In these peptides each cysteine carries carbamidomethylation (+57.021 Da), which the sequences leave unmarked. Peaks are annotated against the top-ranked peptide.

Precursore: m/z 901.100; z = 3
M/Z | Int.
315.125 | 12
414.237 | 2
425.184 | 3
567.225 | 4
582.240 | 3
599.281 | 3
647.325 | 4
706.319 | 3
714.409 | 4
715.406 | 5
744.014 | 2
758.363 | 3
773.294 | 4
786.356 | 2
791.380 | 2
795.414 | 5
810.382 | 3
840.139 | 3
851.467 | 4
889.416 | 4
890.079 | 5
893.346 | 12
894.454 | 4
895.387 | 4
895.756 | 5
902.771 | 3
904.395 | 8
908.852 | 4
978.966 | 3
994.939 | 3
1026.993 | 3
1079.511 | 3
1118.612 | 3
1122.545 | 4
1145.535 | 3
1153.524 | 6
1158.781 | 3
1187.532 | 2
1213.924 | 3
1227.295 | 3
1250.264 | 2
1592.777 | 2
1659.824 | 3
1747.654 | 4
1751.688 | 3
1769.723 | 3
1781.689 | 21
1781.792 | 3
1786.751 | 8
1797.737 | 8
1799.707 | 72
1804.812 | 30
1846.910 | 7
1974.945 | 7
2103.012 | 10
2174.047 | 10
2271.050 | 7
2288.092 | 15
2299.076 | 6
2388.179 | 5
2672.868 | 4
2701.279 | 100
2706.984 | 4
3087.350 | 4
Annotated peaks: b3 (315.125), b6 (599.281), y6 (714.409), y7 (851.467), y16-H2O 2+ (978.966), y15 (1846.910), y16 (1974.945), y17 (2103.012), y18 (2174.047), y19-NH3 (2271.050), y19 (2288.092), precursor (2701.279)
Possible identities:
- DAQVNAQQWADKCTFSHSPIELR	fairly high, 90%
Elemental formula: C116H177N35O38S; Explained intensity: 37%; Bond coverage: 8 of 22; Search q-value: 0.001; Protein: Cysteine-rich secretory protein 1 (Crisp1, Q03401); Position in protein: 68-90; Protein's organism: Mus musculus; Peptide ends: one end was not made by the enzyme; Residues the ladder does not order: D1-Q3, W9-S16, S18-R23

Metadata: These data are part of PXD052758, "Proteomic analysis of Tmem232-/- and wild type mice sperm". organism=Mus musculus. The sample: material: sperm from caudal epididymis; time: 8 weeks old; multiplexed genotypes: Tmem232 knockout and wild type. enzyme=trypsin. Spectra from timsTOF Pro. Charge deconvolution was applied to those fragments whose charge was readable.